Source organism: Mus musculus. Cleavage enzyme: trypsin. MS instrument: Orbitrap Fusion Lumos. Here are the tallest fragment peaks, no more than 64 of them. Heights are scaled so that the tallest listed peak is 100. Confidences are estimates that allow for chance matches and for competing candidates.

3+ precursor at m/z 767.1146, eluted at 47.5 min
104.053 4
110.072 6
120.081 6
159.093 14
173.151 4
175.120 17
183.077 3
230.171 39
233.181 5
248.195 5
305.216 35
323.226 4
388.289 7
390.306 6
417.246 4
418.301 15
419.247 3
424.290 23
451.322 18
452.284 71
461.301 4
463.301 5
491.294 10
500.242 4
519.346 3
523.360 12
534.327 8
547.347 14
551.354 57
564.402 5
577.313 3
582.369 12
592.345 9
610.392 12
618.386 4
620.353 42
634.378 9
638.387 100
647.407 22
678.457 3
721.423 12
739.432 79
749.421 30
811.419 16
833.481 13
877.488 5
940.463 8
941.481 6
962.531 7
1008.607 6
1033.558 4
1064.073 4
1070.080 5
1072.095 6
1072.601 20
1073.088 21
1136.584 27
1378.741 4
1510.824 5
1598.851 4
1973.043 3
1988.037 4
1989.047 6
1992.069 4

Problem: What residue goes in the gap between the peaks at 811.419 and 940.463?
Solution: They sit 129.044 apart, and that matches glutamate (E) (residue mass 129.043).

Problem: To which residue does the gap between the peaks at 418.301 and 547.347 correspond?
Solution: Measured gap 129.046 versus residue mass 129.043: a match to glutamate (E).

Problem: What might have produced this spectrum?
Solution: [+304.2071]-LESPK[+304.2071]PVESFASMLR
Posterior probability: 90%

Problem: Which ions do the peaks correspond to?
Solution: 104.053: immonium M, 120.081: immonium F, 175.120: y1+, 305.216: intact tag, 390.306: a1+, 418.301: b1+, 419.247: y3+, 519.346: a2+, 547.347: b2+, 577.313: y5+, 582.369: b5++, 634.378: b3+, 811.419: y7+, 833.481: y12++, 940.463: y8+, 1136.584: y10+

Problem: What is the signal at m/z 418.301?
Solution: m/z 418.301 is due to b1+, that is, the first residue (L), charge 1+.

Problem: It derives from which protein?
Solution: Small ribosomal subunit protein bS1m (Mrps28, Q9CY16), residues 70 to 84.